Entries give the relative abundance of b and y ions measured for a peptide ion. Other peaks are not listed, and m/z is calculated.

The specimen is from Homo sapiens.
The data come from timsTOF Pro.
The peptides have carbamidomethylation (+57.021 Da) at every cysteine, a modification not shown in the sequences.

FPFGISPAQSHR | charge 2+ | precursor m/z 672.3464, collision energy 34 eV
-----
245.128   276 <b2+>
392.197   270 <b3+>
399.210   141 <y3+>
449.218   207 <b4+>
527.268   121 <y4+>
562.302   112 <b5+>
598.306   178 <y5+>
649.334   34 <b6+>
695.358   999 <y6+>
782.390   637 <y7+>
817.424   149 <b8+>
895.474   215 <y8+>
952.496   456 <y9+>
1099.564   175 <y10+>
1169.574   34 <b11+>
-----

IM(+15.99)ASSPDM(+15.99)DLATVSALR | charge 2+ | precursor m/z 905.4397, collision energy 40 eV
-----
261.127   395 <b2+>
288.203   57 <y2+>
332.164   642 <b3+>
359.240   232 <y3+>
419.196   485 <b4+>
446.272   724 <y4+>
506.228   999 <b5+>
545.341   299 <y5+>
603.281   13 <b6+>
646.388   566 <y6+>
717.425   311 <y7+>
718.308   125 <b7+>
830.509   223 <y8+>
865.343   27 <b8+>
945.536   105 <y9+>
980.370   35 <b9+>
1092.572   88 <y10+>
1093.454   114 <b10+>
1164.491   67 <b11+>
1207.599   45 <y11+>
1265.539   43 <b12+>
1304.651   314 <y12+>
1364.607   15 <b13+>
1391.683   88 <y13+>
1478.716   56 <y14+>
1522.676   13 <b15+>
1549.753   99 <y15+>
1635.760   15 <b16+>
-----

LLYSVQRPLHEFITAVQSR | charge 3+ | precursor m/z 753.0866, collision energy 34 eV
-----
390.210   348 <y3+>
390.239   288 <b3+>
477.271   223 <b4+>
489.278   337 <y4+>
525.783   293 <y9++>
560.315   418 <y5+>
576.339   364 <b5+>
594.312   364 <y10++>
604.351   733 <b10++>
661.363   999 <y6+>
668.872   310 <b11++>
699.380   364 <y12++>
704.398   228 <b6+>
742.406   586 <b12++>
774.447   277 <y7+>
777.431   505 <y13++>
798.948   423 <b13++>
841.460   244 <y14++>
849.472   271 <b14++>
860.499   54 <b7+>
890.995   282 <y15++>
921.515   141 <y8+>
934.510   771 <y16++>
934.525   375 <b16++>
957.552   130 <b8+>
1016.042   885 <y17++>
1050.558   250 <y9+>
1070.636   353 <b9+>
1072.584   337 <y18++>
1336.737   223 <b11+>
1483.806   125 <b12+>
-----

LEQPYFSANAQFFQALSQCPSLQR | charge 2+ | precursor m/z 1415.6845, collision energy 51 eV
-----
303.178   615 <y2+>
416.262   230 <y3+>
600.346   999 <y5+>
631.309   94 <b5+>
760.377   470 <y6+>
778.377   802 <b6+>
865.409   85 <b7+>
888.436   171 <y7+>
936.446   171 <b8+>
975.468   598 <y8+>
1050.489   367 <b9+>
1088.552   256 <y9+>
1121.526   94 <b10+>
1159.589   256 <y10+>
1249.585   692 <b11+>
1287.647   316 <y11+>
1543.722   196 <b13+>
-----

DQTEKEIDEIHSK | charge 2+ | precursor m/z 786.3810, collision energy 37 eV
-----
234.145   381 <y2+>
244.093   321 <b2+>
345.140   545 <b3+>
371.204   345 <y3+>
474.183   309 <b4+>
484.288   67 <y4+>
613.330   999 <y5+>
728.357   345 <y6+>
731.321   79 <b6+>
841.441   309 <y7+>
844.405   139 <b7+>
959.432   285 <b8+>
970.484   660 <y8+>
1088.474   272 <b9+>
1098.579   170 <y9+>
1201.558   394 <b10+>
1227.622   91 <y10+>
1328.669   345 <y11+>
1338.617   164 <b11+>
-----

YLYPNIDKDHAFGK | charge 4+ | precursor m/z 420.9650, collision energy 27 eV
-----
277.155   485 <b2+>
351.203   553 <y3+>
422.240   524 <y4+>
440.218   708 <b3+>
459.227   999 <y8++>
515.769   873 <y9++>
537.271   485 <b4+>
559.299   611 <y5+>
621.317   242 <y11++>
674.326   601 <y6+>
802.421   466 <y7+>
917.448   213 <y8+>
1144.575   310 <y10+>
-----

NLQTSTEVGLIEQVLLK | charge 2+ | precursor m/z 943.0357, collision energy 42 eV
-----
228.134   286 <b2+>
260.197   920 <y2+>
356.193   999 <b3+>
373.281   416 <y3+>
457.241   467 <b4+>
472.349   389 <y4+>
544.273   174 <b5+>
600.408   372 <y5+>
645.320   174 <b6+>
729.451   631 <y6+>
774.363   324 <b7+>
842.535   262 <y7+>
873.431   177 <b8+>
930.453   89 <b9+>
955.619   245 <y8+>
1012.640   351 <y9+>
1043.537   116 <b10+>
1111.708   133 <y10+>
1156.621   218 <b11+>
1240.751   119 <y11+>
1285.663   112 <b12+>
1341.799   297 <y12+>
1413.722   228 <b13+>
1428.831   82 <y13+>
1529.879   232 <y14+>
1625.875   99 <b15+>
-----